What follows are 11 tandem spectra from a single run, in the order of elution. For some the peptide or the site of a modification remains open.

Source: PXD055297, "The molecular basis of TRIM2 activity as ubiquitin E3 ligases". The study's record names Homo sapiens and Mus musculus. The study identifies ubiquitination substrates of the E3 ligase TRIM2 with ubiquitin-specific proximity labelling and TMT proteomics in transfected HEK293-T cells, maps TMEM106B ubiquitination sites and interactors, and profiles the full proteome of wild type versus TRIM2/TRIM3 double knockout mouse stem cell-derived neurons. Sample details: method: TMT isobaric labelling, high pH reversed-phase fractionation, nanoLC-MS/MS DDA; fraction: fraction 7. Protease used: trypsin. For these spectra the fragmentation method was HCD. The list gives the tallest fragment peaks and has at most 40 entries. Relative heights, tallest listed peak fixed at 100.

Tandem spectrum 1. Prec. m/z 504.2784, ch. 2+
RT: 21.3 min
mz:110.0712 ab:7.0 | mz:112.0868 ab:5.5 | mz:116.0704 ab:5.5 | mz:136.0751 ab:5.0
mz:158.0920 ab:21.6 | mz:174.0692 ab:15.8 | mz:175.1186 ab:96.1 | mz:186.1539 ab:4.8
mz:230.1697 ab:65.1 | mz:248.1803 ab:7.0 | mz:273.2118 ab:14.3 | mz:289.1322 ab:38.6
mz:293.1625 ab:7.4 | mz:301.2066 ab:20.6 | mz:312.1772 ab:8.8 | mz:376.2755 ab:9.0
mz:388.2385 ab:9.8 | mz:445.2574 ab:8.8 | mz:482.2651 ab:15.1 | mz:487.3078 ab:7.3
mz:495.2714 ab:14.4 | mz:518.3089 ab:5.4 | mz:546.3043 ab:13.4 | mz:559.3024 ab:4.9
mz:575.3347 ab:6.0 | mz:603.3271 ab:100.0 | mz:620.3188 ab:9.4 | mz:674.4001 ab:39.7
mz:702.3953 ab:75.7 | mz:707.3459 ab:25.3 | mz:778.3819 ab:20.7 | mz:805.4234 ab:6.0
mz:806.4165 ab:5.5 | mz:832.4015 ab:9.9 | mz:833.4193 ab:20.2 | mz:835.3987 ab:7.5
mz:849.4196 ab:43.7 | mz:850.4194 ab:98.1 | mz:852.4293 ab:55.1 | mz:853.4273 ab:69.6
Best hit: [TMT6plex]-ASGTGVMR, probability 99%
Modifications: a TMT 6/10/11-plex tag on the N-terminus
Chemical formula: C38[13C]4H75N12[15N]O13S
Monoisotopic mass: 1006.5433 Da
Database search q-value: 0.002
Order not fixed by the main ion series: none
Peak labels: 112.0868: imm(R-NH3) | 158.0920: y(1)-NH3 | 175.1186: y(1) | 230.1697: intact tag | 273.2118: a(1) | 289.1322: y(2)-NH3 | 301.2066: b(1) | 388.2385: b(2) | 445.2574: b(3) | 495.2714: p-H2O^2 | 518.3089: a(4) | 546.3043: b(4) | 575.3347: a(5) | 603.3271: b(5) | 620.3188: y(6) | 674.4001: a(6) | 702.3953: b(6) | 707.3459: y(7)

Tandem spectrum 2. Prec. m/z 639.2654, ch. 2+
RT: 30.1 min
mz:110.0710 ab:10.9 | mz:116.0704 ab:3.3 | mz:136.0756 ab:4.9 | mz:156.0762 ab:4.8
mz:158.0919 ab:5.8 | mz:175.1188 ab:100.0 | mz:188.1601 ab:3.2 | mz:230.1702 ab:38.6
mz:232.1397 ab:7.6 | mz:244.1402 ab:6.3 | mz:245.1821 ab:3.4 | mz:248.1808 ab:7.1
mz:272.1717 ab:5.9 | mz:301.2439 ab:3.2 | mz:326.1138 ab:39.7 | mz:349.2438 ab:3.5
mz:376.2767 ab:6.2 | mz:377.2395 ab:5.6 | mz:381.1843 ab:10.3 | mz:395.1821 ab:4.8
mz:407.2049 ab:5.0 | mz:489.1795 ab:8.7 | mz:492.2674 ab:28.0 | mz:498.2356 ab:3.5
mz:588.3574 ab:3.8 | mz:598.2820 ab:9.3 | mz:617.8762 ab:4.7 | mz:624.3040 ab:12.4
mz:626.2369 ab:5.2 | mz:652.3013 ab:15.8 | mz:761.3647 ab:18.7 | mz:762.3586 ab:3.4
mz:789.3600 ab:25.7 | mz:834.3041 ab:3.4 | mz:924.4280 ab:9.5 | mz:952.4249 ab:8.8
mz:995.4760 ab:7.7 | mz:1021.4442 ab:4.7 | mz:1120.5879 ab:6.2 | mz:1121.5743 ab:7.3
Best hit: [TMT6plex]-FDC[Carbamidomethyl]HYC[Trioxidation]R, probability 90%
Modifications: a TMT 6/10/11-plex tag on the N-terminus, carbamidomethylation on C3 and trioxidation on C6
Chemical formula: C50[13C]4H77N14[15N]O17S2
Monoisotopic mass: 1276.5168 Da
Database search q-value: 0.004
Order not fixed by the main ion series: none
Peak labels: 110.0710: imm(H) | 136.0756: imm(Y) | 158.0919: y(1)-NH3 | 175.1188: y(1) | 230.1702: intact tag | 326.1138: y(2) | 349.2438: a(1) | 377.2395: b(1) | 395.1821: b(4)^2 | 489.1795: y(3) | 492.2674: b(2) | 624.3040: a(3) | 626.2369: y(4) | 652.3013: b(3) | 761.3647: a(4) | 789.3600: b(4) | 924.4280: a(5) | 952.4249: b(5)

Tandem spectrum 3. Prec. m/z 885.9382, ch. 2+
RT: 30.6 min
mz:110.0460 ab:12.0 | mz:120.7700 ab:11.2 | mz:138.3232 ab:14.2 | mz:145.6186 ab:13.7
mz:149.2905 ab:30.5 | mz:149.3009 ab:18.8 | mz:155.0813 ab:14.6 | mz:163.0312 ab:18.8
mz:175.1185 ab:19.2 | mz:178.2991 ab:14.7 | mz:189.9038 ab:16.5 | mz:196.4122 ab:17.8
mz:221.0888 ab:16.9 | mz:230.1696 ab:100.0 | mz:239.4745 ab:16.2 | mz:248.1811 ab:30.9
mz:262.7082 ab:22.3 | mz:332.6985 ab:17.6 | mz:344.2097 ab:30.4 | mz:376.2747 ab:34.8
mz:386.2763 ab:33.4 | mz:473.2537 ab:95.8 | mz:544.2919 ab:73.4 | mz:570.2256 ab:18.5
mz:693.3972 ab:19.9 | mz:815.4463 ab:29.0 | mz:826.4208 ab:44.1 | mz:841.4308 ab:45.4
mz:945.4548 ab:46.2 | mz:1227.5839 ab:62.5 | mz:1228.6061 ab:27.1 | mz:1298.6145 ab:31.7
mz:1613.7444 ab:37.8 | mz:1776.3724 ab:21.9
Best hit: [TMT6plex]-NQ[Deamidated]APGQPGASQWGSR, probability 80%; alternatively [TMT6plex]-N[Deamidated]QAPGQPGASQWGSR, probability 5%
Organism: Mus musculus
Peak labels (first sequence): 175.1185: y(1) | 230.1696: intact tag | 344.2097: b(1) | 473.2537: b(2) | 544.2919: b(3) | 826.4208: b(6) | 945.4548: y(9) | 1227.5839: y(12) | 1298.6145: y(13)

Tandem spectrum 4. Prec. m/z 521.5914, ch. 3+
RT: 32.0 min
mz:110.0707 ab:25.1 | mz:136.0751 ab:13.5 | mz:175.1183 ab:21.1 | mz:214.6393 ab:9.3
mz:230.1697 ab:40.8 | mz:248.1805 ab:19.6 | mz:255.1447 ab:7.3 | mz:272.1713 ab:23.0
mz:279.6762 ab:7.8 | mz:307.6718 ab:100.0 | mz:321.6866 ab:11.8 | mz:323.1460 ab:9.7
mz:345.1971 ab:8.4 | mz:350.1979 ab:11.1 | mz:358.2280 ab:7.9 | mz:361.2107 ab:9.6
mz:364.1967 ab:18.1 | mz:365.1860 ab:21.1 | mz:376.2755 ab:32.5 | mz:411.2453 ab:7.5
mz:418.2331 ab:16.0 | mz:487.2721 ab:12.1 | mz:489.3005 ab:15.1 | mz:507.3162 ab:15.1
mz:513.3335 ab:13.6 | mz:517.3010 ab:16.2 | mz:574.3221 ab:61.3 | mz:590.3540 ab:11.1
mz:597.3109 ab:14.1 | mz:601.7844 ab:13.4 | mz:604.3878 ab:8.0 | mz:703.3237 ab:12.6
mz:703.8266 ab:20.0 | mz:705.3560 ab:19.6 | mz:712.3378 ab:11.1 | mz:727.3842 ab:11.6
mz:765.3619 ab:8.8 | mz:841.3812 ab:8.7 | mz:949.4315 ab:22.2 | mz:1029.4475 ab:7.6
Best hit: [TMT6plex]-MGVGMEDGERPR, probability 99%
Modifications: a TMT 6/10/11-plex tag on the N-terminus
Chemical formula: C60[13C]4H108N19[15N]O21S2
Monoisotopic mass: 1561.7544 Da
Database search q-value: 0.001
Organism: Mus musculus
Order not fixed by the main ion series: G8-E9
Peak labels: 175.1183: y(1) | 214.6393: y(3)^2 | 230.1697: intact tag | 255.1447: y(2)-NH3 | 272.1713: y(2) | 307.6718: y(5)^2 | 361.2107: b(1) | 365.1860: y(6)^2 | 411.2453: y(3)-NH3 | 418.2331: b(2) | 489.3005: a(3) | 517.3010: b(3) | 574.3221: b(4) | 597.3109: y(5)-NH3 | 601.7844: y(11)^2 | 705.3560: b(5) | 712.3378: y(6)-NH3 | 841.3812: y(7)-NH3 | 949.4315: b(7) | 1029.4475: y(9)-NH3

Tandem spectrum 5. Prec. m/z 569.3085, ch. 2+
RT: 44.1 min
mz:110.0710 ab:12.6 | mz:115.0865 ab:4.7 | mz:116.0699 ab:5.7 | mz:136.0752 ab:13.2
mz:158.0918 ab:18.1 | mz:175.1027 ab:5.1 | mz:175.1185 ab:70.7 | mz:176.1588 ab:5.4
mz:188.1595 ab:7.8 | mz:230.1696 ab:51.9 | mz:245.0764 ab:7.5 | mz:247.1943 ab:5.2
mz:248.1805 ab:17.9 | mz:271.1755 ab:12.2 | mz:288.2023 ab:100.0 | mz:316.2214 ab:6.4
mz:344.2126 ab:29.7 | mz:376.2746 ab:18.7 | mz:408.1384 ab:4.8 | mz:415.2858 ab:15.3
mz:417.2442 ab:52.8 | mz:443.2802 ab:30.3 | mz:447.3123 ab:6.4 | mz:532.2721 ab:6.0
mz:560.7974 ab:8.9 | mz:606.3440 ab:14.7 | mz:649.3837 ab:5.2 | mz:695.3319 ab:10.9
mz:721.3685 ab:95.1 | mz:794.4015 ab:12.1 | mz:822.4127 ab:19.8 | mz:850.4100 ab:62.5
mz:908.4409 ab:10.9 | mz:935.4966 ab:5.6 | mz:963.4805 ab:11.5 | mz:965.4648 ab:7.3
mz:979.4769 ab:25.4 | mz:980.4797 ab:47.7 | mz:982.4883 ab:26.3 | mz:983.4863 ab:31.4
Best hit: [TMT6plex]-NVYDELR, probability 99%
Modifications: a TMT 6/10/11-plex tag on the N-terminus
Chemical formula: C47[13C]4H81N12[15N]O16
Monoisotopic mass: 1136.6029 Da
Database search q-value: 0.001
Order not fixed by the main ion series: none
Peak labels: 136.0752: imm(Y) | 158.0918: y(1)-NH3 | 175.1185: y(1) | 230.1696: intact tag | 245.0764: int. DE | 271.1755: y(2)-NH3 | 288.2023: y(2) | 316.2214: a(1) | 344.2126: b(1) | 408.1384: int. YDE | 415.2858: a(2) | 417.2442: y(3) | 443.2802: b(2) | 532.2721: y(4) | 560.7974: p-NH3^2 | 606.3440: b(3) | 695.3319: y(5) | 721.3685: b(4) | 794.4015: y(6) | 822.4127: a(5) | 850.4100: b(5)

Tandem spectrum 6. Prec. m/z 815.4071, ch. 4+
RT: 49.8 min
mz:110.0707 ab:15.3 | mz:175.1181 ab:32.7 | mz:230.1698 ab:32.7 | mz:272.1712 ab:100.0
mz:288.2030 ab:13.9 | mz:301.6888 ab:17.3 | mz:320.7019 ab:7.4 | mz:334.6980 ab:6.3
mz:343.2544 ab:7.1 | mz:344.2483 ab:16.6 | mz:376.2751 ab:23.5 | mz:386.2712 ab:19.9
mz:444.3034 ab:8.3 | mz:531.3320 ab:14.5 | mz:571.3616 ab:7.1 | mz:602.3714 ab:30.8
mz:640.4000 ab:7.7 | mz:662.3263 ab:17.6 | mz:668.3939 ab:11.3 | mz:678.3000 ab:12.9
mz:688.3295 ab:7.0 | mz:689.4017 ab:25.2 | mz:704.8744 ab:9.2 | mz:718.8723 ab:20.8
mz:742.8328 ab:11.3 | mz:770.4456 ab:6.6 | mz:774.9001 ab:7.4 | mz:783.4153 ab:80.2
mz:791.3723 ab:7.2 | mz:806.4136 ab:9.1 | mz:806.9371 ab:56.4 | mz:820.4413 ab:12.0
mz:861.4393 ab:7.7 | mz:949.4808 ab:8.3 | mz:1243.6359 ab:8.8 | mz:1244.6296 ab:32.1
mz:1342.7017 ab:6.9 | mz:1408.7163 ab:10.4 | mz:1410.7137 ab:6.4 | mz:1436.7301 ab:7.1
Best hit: [TMT6plex]-LTSHTPGLDDEK[TMT6plex]EASENETDIEDPR at M+2, probability 70%
Peak labels: 110.0707: imm(H) | 175.1181: y(1) | 230.1698: intact tag | 272.1712: y(2) | 334.6980: b(4)^2 | 343.2544: b(1) | 444.3034: b(2) | 531.3320: b(3) | 640.4000: a(4) | 668.3939: b(4)

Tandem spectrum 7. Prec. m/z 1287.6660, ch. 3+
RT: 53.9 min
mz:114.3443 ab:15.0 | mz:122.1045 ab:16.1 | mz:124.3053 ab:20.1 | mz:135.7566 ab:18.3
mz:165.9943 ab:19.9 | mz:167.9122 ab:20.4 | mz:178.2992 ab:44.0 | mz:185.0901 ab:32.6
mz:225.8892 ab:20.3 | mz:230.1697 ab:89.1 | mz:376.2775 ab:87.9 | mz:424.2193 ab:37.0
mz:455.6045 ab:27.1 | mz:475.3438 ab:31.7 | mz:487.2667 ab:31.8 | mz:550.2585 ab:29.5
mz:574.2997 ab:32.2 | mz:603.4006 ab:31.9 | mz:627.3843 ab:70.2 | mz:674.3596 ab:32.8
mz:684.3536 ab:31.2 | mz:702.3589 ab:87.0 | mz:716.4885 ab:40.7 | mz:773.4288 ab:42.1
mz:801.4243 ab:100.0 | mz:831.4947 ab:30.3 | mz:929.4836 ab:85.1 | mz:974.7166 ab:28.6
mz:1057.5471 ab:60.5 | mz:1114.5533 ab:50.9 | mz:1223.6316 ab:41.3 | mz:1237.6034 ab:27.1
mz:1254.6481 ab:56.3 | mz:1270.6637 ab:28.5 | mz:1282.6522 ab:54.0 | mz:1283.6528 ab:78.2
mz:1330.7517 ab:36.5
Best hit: [TMT6plex]-QESQVQQGPAPPTQTSAPSPSPVGAQNEDLQVK[TMT6plex] at M+2, probability 80%; alternatively [TMT6plex]-QESQVQQGPAPPTQTSAPSPSPVGAQN[Deamidated]EDLQVK[TMT6plex] at M+1, probability 5%
Organism: Mus musculus
Peak labels (first sequence): 185.0901: int. PS | 230.1697: intact tag | 376.2775: y(1) | 424.2193: int. PPTQ | 475.3438: y(2) | 487.2667: b(2) | 574.2997: b(3) | 603.4006: y(3) | 674.3596: a(4) | 684.3536: b(4)-H2O | 702.3589: b(4) | 716.4885: y(4) | 773.4288: a(5) | 801.4243: b(5) | 929.4836: b(6) | 1057.5471: b(7) | 1114.5533: b(8) | 1282.6522: b(10) | 1283.6528: b(10)+i

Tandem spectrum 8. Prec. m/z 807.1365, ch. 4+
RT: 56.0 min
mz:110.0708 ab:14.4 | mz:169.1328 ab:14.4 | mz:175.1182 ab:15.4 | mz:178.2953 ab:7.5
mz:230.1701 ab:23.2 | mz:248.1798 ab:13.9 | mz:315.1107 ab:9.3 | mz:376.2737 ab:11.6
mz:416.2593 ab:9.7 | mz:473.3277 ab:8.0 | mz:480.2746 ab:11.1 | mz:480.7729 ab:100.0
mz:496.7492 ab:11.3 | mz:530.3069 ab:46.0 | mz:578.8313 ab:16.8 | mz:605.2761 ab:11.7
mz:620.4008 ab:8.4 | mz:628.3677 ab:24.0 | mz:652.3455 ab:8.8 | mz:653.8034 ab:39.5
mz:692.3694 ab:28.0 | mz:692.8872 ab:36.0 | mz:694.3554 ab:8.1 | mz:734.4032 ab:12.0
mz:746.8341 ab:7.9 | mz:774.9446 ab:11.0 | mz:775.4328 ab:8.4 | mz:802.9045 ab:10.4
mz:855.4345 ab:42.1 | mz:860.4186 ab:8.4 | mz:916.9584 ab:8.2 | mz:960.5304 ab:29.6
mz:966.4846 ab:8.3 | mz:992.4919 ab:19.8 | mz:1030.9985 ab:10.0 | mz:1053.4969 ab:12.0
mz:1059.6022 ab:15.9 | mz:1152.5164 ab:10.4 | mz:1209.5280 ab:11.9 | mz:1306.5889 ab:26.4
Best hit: [TMT6plex]-EK[TMT6plex]EDVPVEM[Oxidation]SN[Deamidated]GEPGC[Carbamidomethyl]HYFEQLR, probability 90%
Modifications: a TMT 6/10/11-plex tag on the N-terminus, a TMT 6/10/11-plex tag on K2, oxidation on M9, deamidation on N11 and carbamidomethylation on C16
Chemical formula: C133[13C]8H215N33[15N]2O47S2
Monoisotopic mass: 3224.5160 Da
Organism: Mus musculus
Order not fixed by the main ion series: E1-D4, M9-N11, G12-E13, F19-E20, Q21-L22
Peak labels: 110.0708: imm(H) | 175.1182: y(1) | 230.1701: intact tag | 315.1107: int. PGC[Carbamidomethyl] | 416.2593: y(3) | 480.7729: b(4)^2 | 496.7492: y(7)^2 | 530.3069: b(5)^2 | 578.8313: b(6)^2 | 605.2761: y(9)^2 | 628.3677: b(7)^2 | 653.8034: y(10)^2 | 692.3694: y(5) | 692.8872: b(8)^2 | 746.8341: y(12)^2 | 855.4345: y(6) | 960.5304: b(4) | 992.4919: y(7) | 1059.6022: b(5) | 1152.5164: y(8) | 1209.5280: y(9) | 1306.5889: y(10)

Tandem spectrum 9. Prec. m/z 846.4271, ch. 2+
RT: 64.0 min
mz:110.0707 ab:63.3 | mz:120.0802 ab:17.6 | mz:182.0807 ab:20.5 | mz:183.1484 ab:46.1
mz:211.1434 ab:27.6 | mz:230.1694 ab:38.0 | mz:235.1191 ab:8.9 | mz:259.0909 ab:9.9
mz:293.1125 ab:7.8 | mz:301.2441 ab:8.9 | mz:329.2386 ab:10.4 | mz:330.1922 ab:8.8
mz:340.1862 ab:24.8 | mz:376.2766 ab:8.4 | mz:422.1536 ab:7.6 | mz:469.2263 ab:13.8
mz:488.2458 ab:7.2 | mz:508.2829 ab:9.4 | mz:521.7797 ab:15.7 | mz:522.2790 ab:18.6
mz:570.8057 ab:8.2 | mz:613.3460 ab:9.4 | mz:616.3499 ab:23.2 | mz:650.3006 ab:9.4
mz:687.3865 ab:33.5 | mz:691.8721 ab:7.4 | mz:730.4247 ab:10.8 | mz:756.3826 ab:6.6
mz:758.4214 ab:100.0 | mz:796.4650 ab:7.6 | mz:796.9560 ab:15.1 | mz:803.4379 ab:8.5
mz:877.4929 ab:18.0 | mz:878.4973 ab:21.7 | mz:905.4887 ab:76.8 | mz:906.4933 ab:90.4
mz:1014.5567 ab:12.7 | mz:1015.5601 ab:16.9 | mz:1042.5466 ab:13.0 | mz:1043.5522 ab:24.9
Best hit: [TMT6plex]-VGTEAAFHPIEEY, probability 99%
Modifications: a TMT 6/10/11-plex tag on the N-terminus
Chemical formula: C75[13C]4H115N16[15N]O24
Monoisotopic mass: 1690.8405 Da
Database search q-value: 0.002
Order not fixed by the main ion series: G2-E4, P9-E12
Peak labels: 110.0707: imm(H) | 120.0802: imm(F) | 182.0807: y(1) | 183.1484: int. PI-CO | 211.1434: int. PI | 230.1694: intact tag | 235.1191: int. HP | 259.0909: int. EE | 293.1125: y(2)-H2O | 301.2441: a(1) | 329.2386: b(1) | 340.1862: int. PIE | 422.1536: y(3)-H2O | 469.2263: int. PIEE | 521.7797: b(8)^2 | 522.2790: b(8)^2+i | 616.3499: b(4) | 650.3006: y(5) | 687.3865: b(5) | 730.4247: a(6) | 758.4214: b(6) | 877.4929: a(7) | 905.4887: b(7) | 1014.5567: a(8) | 1042.5466: b(8)

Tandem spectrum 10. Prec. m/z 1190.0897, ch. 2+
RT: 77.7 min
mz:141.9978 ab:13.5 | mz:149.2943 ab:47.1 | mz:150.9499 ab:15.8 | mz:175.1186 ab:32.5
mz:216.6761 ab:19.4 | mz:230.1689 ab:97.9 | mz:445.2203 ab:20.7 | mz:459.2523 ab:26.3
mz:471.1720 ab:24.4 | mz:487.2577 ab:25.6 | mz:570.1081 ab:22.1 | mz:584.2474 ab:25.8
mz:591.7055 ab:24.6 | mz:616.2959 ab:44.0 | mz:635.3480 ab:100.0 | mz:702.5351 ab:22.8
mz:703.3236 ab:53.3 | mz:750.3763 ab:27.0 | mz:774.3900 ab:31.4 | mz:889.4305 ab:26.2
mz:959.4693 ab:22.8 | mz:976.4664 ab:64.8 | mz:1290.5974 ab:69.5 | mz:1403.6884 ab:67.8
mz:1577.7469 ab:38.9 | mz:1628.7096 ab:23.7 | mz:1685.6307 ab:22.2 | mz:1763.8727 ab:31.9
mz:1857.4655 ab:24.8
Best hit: [TMT6plex]-PC[Carbamidomethyl]ESVSSSVQLPEDELFAR, probability 99%
Modifications: a TMT 6/10/11-plex tag on the N-terminus and carbamidomethylation on C2
Chemical formula: C99[13C]4H164N25[15N]O36S
Monoisotopic mass: 2378.1627 Da
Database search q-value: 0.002
Order not fixed by the main ion series: P1-C2, V5-S6, S8-Q10, P12-E13, E15-A18
Peak labels: 175.1186: y(1) | 230.1689: intact tag | 459.2523: a(2) | 471.1720: int. PEDE | 487.2577: b(2) | 616.2959: b(3) | 635.3480: y(5) | 703.3236: b(4) | 750.3763: y(6) | 889.4305: b(6) | 976.4664: b(7) | 1290.5974: b(10) | 1403.6884: b(11) | 1763.8727: y(16)

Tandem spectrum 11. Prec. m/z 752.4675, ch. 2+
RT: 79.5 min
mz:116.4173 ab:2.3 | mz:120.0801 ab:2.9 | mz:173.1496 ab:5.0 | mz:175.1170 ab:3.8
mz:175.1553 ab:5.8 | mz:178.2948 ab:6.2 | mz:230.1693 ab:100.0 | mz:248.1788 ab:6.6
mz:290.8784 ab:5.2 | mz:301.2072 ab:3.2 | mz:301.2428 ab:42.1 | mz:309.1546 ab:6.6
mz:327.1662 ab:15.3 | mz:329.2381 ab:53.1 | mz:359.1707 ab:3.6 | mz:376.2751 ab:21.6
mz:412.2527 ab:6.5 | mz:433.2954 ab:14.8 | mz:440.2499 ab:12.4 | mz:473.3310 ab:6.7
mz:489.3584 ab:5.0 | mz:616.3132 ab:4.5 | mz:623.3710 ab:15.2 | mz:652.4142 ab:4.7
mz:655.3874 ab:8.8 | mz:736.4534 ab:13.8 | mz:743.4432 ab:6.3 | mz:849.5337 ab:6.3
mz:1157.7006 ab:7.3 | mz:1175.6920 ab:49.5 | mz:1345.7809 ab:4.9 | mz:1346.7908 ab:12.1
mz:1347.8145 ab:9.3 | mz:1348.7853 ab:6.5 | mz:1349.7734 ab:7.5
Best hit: [TMT6plex]-VPTQIIW[Trp->Kynurenin]GK[TMT6plex], probability 90%
Modifications: a TMT 6/10/11-plex tag on the N-terminus, oxidation to kynurenine on W7 and a TMT 6/10/11-plex tag on K9
Chemical formula: C65[13C]8H120N14[15N]2O17
Monoisotopic mass: 1502.9226 Da
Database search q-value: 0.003
Order not fixed by the main ion series: P2-Q4
Peak labels: 230.1693: intact tag | 301.2428: a(1) | 309.1546: int. PTQ-H2O | 327.1662: int. PTQ | 329.2381: b(1) | 376.2751: y(1) | 433.2954: y(2) | 440.2499: int. PTQI | 623.3710: y(3) | 655.3874: b(4) | 736.4534: y(4) | 849.5337: y(5) | 1175.6920: y(8)